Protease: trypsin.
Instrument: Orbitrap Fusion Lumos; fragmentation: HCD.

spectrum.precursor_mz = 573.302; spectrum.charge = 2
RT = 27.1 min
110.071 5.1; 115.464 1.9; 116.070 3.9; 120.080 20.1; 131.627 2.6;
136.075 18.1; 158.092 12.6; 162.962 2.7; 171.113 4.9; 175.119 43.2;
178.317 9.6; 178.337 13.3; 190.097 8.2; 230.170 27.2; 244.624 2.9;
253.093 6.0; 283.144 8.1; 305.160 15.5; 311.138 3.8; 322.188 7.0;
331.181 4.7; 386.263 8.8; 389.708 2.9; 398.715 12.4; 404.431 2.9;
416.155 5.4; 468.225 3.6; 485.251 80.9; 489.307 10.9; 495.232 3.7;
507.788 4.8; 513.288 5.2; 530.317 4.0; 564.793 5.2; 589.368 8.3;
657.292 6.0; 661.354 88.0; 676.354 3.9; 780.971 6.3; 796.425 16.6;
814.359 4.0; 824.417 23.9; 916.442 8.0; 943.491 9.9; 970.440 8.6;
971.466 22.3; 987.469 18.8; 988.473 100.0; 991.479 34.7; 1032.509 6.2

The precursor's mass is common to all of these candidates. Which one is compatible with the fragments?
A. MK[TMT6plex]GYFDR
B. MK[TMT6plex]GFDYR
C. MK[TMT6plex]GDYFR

Option: C; peptide: MK[TMT6plex]GDYFR.

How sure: very likely, 95%
Fragment matches: 120.080 = immonium F, 136.075 = immonium Y, 158.092 = y1-NH3, 175.119 = y1, 230.170 = whole tag, 283.144 = internal YF-CO, 305.160 = y2-NH3, 311.138 = internal YF, 322.188 = y2, 331.181 = b4++, 468.225 = y3-NH3, 485.251 = y3, 489.307 = b2, 507.788 = y6++, 530.317 = internal K[TMT6plex]GD, 564.793 = prec-NH3++, 657.292 = y5, 661.354 = b4, 796.425 = a5, 824.417 = b5